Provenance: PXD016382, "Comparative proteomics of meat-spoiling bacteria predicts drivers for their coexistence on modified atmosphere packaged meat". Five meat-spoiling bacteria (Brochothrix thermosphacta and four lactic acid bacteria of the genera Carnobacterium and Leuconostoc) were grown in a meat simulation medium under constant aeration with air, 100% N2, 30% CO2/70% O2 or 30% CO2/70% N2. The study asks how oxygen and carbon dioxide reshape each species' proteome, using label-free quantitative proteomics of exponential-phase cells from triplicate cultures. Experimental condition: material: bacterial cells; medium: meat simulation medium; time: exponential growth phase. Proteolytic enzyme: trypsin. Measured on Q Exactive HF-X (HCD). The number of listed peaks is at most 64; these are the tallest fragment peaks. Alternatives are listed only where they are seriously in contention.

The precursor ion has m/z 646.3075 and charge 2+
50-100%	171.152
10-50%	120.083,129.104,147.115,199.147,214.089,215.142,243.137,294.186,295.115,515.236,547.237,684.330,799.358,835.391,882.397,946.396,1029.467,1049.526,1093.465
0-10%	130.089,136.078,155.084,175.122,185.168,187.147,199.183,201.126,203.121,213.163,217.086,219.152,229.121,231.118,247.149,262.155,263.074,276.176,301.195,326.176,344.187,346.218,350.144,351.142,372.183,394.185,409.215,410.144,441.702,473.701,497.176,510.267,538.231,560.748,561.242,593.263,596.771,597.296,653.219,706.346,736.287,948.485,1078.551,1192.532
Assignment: VVFM(ox)DSSTDFK (0.99)
PTMs: oxidation on M4
Chemical formula: C57H86N12O20S
Mass error: +15.7 ppm
Bond coverage: 10 of 10
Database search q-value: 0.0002
Neutral mass: 1290.600 Da
Residues the ladder does not order: none
Assigned peaks: Imm-F (120.083) | y1-H2O (129.104) | y1-NH3 (130.089) | y1 (147.115) | a2 (171.152) | b2 (199.147) | int(TD) (217.086) | int(VF-CO) (219.152) | int(VF) (247.149) | int(M(ox)D) (263.074) | y2-H2O (276.176) | y2 (294.186) | int(FM(ox)) (295.115) | b3 (346.218) | int(VFM(ox)) (394.185) | y3 (409.215) | int(FM(ox)D) (410.144) | y8-CH4SO(2+) (441.702) | y8(2+) (473.701) | int(FM(ox)DS) (497.176) | y4 (510.267) | y9-CH4SO(2+) (515.236) | y9-H2O(2+) (538.231) | y9(2+) (547.237) | y10(2+) (596.771) | y5 (597.296) | y6 (684.330) | y7 (799.358) | y8-CH4SO (882.397) | y8 (946.396) | y9-CH4SO (1029.467) | y9 (1093.465) | y10 (1192.532)